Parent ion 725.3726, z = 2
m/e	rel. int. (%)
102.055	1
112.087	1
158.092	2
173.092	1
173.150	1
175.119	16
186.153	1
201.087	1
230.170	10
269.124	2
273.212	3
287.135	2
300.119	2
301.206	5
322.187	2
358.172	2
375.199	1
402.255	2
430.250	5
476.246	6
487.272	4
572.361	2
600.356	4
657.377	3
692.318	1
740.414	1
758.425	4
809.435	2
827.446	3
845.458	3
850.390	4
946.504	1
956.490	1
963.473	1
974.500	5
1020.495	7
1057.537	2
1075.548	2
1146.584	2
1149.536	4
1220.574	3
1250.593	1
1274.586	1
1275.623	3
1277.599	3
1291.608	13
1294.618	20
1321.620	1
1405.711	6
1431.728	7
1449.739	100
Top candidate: [TMT6plex]-AEGLGTSETAER - very strong
Elemental formula: C56[13C]4H101N16[15N]O24
Calculated monoisotopic mass: 1448.7310 Da
Mass error: -0.2 ppm
Share of listed intensity explained: 76%
Bond coverage: 11 of 11
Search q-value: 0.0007
Peak assignments:
* 102.055 = imm. E
* 112.087 = imm. R-NH3
* 158.092 = y1-NH3
* 175.119 = y1
* 230.170 = cleaved tag
* 273.212 = a1
* 287.135 = y2-NH3
* 301.206 = b1
* 358.172 = y3-NH3
* 375.199 = y3
* 402.255 = a2
* 430.250 = b2
* 476.246 = y4
* 487.272 = b3
* 572.361 = a4
* 600.356 = b4
* 657.377 = b5
* 692.318 = y6
* 740.414 = b6-H2O
* 758.425 = b6
* 827.446 = b7-H2O
* 845.458 = b7
* 850.390 = y8
* 946.504 = a8
* 956.490 = b8-H2O
* 963.473 = y9
* 974.500 = b8
* 1020.495 = y10
* 1057.537 = b9-H2O
* 1075.548 = b9
* 1146.584 = b10
* 1149.536 = y11
* 1275.623 = b11
* 1449.739 = p

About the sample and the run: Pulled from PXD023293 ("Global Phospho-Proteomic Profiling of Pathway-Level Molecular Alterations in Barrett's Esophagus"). The sample comes from Homo sapiens. Protein digestion was performed with trypsin. The instrument was Q Exactive HF-X. These are deconvoluted peaks, so an ion of higher charge, the precursor included, can appear at its 1+ m/z.